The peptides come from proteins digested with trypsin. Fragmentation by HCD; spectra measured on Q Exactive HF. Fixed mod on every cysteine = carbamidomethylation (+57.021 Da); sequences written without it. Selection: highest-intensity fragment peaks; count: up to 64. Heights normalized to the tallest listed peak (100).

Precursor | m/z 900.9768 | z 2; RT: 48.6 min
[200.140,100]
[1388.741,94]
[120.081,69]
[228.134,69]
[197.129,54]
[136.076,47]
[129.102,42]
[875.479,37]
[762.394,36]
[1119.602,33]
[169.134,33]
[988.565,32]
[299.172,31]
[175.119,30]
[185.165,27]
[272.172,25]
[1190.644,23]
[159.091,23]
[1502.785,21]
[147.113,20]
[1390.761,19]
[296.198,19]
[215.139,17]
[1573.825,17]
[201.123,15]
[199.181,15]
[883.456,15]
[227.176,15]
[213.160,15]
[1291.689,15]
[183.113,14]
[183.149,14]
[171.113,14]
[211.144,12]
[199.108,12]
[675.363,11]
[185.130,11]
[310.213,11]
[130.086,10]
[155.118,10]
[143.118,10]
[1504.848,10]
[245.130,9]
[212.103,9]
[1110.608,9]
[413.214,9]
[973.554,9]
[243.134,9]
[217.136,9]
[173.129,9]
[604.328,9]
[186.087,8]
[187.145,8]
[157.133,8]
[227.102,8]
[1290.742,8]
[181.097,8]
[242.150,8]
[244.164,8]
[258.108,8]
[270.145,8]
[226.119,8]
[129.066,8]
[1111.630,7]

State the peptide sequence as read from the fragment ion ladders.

Given a precursor m/z of 900.9768 and a charge of 2+, the neutral mass equals 1799.939 Da.

y series, C-terminal end first, starting from the mass of water plus a proton (19.018):
y1 175.119: +156.101 = R
y(n) 604.328: +429.209 = unidentified residues
y(n) 675.363: +71.035 = A
y(n) 762.394: +87.031 = S
y(n) 875.479: +113.085 = L/I
y(n) 988.565: +113.086 = L/I
y(n) 1119.602: +131.037 = M
y(n) 1190.644: +71.042 = A
y(n) 1291.689: +101.045 = T
y(n) 1388.741: +97.052 = P
y(n) 1502.785: +114.044 = N
y(n) 1573.825: +71.040 = A
MH+ - last y ion: 227.12 = a gap that could be A + R, or L/I + N, or Q + V

The b series is read from the N-terminus and starts from a proton (1.007):
b2 228.134: +227.127 = a gap that could be A + R, or L/I + N, or Q + V
b3 299.172: +71.038 = A
b4 413.214: +114.042 = N

So far the sequence reads {227.127}ANPTAMLLSA{429.209}R, with masses in place of the unread parts. Mass does not tell L from I, so L stands for either.

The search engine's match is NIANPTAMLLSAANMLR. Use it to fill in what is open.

227.127 Da is NI, whose residues add up to 227.127.
429.209 Da is ANML, whose residues add up to 429.205.
Total: 1799.939 Da calculated, 1799.939 Da from the precursor.

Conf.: 99%
Peak identities: 200.14 = a2, 1388.74 = y13, 228.13 = b2, 875.48 = y8, 762.39 = y7, 1119.60 = y10, 988.57 = y9, 299.17 = b3, 175.12 = y1, 1190.64 = y11, 1502.79 = y14, 1573.83 = y15, 201.12 = internal LS, 199.18 = internal LL-CO, 227.18 = internal LL, 1291.69 = y12, 183.11 = internal LS-H2O, 171.11 = internal PT-CO, 199.11 = internal PT, 675.36 = y6, 185.13 = internal IA, 245.13 = internal ML, 212.10 = internal NP, 413.21 = b4, 217.14 = internal ML-CO, 173.13 = internal LS-CO, 604.33 = y5, 186.09 = internal AN, 157.13 = internal IA-CO, 181.10 = internal PT-H2O, 270.15 = internal PTA